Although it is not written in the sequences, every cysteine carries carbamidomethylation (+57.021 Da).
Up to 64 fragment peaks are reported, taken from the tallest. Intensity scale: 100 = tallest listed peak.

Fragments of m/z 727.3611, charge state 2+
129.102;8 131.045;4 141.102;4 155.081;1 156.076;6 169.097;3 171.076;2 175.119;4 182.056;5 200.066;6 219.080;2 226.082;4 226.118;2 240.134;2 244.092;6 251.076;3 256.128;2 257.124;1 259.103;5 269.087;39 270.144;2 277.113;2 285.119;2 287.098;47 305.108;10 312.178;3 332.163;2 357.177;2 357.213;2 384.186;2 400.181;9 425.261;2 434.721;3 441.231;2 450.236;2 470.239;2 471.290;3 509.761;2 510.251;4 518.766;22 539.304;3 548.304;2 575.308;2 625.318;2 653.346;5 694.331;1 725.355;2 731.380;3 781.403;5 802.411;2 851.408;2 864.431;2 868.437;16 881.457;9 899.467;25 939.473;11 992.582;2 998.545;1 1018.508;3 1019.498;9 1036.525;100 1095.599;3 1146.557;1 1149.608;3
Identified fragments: 131.045 b1; 141.102 internal PA-CO; 156.076 y1; 169.097 internal PA; 200.066 b2-H2O; 256.128 internal PAS; 277.113 a3; 287.098 b3-H2O; 305.108 b3; 312.178 y2; 384.186 internal PASQ; 400.181 b4-H2O; 425.261 y3; 434.721 y7^2+; 470.239 y8^2+; 509.761 y9-H2O^2+; 510.251 y9-NH3^2+; 518.766 y9^2+; 539.304 y4; 575.308 y10^2+; 653.346 y5; 781.403 y6; 851.408 y7-NH3; 868.437 y7; 939.473 y8; 1018.508 y9-H2O; 1019.498 y9-NH3; 1036.525 y9; 1149.608 y10
Peptide: (carb)-SSSLPASQNNLRH (99%)
Calculated mass: 1452.7070 Da; Precursor mass error: +0.5 ppm; Matched intensity: 65%; Cleavages seen: 11 of 12; Protein's organism: Homo sapiens; Order taken from the database: none

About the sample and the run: Species: Homo sapiens. The sample: clinical group: histologically normal; time: fetal; material: testis; extract: basic reversed-phase peptide fractionation; method: basic reversed-phase fractionation, LTQ Orbitrap Elite; fraction: 12. Tandem mass spectra were obtained by HCD.